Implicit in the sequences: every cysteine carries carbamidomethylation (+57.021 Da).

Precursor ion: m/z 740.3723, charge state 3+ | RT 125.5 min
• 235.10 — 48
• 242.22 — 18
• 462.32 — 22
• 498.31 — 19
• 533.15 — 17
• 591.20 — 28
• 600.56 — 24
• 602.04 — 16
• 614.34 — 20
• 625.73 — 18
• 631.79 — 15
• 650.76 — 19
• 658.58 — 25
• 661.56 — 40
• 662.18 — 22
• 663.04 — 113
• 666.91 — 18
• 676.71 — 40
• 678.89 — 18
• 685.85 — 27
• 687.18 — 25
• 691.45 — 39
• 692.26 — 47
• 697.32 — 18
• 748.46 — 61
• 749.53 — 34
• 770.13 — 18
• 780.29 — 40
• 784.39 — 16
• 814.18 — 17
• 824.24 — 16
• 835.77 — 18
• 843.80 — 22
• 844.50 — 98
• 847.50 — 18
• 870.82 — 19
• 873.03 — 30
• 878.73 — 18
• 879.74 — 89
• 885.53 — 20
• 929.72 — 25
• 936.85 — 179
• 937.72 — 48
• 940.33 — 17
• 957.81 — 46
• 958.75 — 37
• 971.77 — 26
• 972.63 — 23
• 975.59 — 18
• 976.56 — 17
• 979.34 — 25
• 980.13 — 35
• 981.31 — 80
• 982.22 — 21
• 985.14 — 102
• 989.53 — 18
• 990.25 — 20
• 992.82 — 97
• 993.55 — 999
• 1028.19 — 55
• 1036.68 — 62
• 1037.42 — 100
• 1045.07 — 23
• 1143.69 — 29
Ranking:
  LQGMDIADIWTQVSKANISE (0.99)
Modified residues: none
Explained intensity: 26%
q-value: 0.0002
Observed mass: 2218.095 Da
Residues the ladder does not order: L1-I6, A7-D8, I9-W10, T11-Q12, K15-A16
Fragment assignments: 235.10: y2; 462.32: y4; 658.58: b6; 661.56: y6; 687.18: b12^2+; 748.46: y7; 749.53: y7 M+1; 780.29: b14^2+; 844.50: b8; 879.74: b16^2+; 936.85: b17^2+; 992.82: b18^2+; 1036.68: b19^2+; 1143.69: b10

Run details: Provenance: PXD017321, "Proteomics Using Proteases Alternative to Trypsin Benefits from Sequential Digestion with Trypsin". This sample is of Schizosaccharomyces pombe OY26 origin. The sample: strain: oy26; material: whole cell lysate; extract: in-gel digest with GluC. The protease here was Glu-C. Fragmentation by CID; spectra measured on LTQ Orbitrap Elite. Fragments were measured at unit resolution, so match them within 0.5 m/z.